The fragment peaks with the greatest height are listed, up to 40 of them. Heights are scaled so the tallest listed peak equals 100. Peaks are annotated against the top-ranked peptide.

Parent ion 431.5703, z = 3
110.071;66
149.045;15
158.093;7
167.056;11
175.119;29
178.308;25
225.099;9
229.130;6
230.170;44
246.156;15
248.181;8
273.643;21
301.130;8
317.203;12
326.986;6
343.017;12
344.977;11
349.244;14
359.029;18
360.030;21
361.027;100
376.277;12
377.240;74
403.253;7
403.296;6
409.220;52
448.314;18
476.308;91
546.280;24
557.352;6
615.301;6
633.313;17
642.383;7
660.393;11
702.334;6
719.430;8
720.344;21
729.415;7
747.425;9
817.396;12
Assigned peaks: y1 +R 175.119 | y2 +A 246.156 | y3 +Y 409.220 | y4 +H 546.280 | y4²⁺ 273.643 | y5 +S 633.313 | y6 +S 720.344 | y7 +P 817.396 | b1 +[+229.1629]-F 377.240 | b2 +V 476.308 | b4 +PS 660.393 | b5 +S 747.425 | y1-NH3 158.093 | y2-NH3 229.130 | y5-H2O 615.301 | y6-H2O 702.334 | b4-H2O 642.383 | b5-H2O 729.415 | a1 349.244 | a2 448.314 | a5 719.430 | int(SH) 225.099 | int(HY) 301.130 | immonium H 110.071 | whole tag 230.170
Possible peptides:
1. [+229.1629]-FVPSSHYAR - very high
Monoisotopic mass: 1291.6876 Da
Mass error: +1.1 ppm
Explained intensity: 68%
Backbone bonds with an ion: 8 of 8
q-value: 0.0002
Observed mass: 1291.689 Da
Stretches of unproven order: none

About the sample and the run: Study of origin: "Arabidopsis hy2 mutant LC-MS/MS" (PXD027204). Sample from Arabidopsis thaliana. Sample conditions: strain: Col-4; material: seedlings; genotype: wild type; medium: half-strength Murashige and Skoog, 1% sucrose, agar; fraction: 5. The peptides come from proteins digested with trypsin. The spectra come from Orbitrap Fusion Lumos, and fragmentation was by HCD.